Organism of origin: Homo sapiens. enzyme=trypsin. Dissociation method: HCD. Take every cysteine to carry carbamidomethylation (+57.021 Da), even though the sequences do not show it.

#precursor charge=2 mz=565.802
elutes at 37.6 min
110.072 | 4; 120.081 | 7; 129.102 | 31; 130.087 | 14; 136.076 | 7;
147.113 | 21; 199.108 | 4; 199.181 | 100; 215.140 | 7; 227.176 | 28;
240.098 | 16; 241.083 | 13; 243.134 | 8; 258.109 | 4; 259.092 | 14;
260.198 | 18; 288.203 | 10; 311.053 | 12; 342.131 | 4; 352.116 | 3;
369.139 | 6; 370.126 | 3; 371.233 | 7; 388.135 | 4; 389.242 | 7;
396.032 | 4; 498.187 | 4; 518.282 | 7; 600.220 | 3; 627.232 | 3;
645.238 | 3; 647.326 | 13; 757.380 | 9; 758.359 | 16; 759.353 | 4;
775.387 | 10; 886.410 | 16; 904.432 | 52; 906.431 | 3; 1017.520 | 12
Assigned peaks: a2 (199.181), y7 (904.432), y1-18 (129.102), b2 (227.176), y1 (147.113), y2 (260.198), y7-18 (886.410), y6-17 (758.359), y1-17 (130.087), int. EE (259.092), y5 (647.326), int. EE-18 (241.083), y8 (1017.520), y6 (775.387), y6-18 (757.380), int. LQ(deam) (243.134), y4 (518.282), int. LQ(deam)-28 (215.140), y3 (389.242), y3-18 (371.233), int. EEE (388.135), int. Q(deam)Q (258.109), int. EEE-18 (370.126)
Possible identities:
  LLQ(deam)QEEEIK, probability 0.99
PTMs: deamidation on Q3
Chemical formula: C49H83N11O19
Calculated monoisotopic mass: 1129.5867 Da
Intensity explained: 81%
Protein: Arginine--tRNA ligase, cytoplasmic (RARS1, P54136)
Protein's organism: Homo sapiens
Stretches of unproven order: none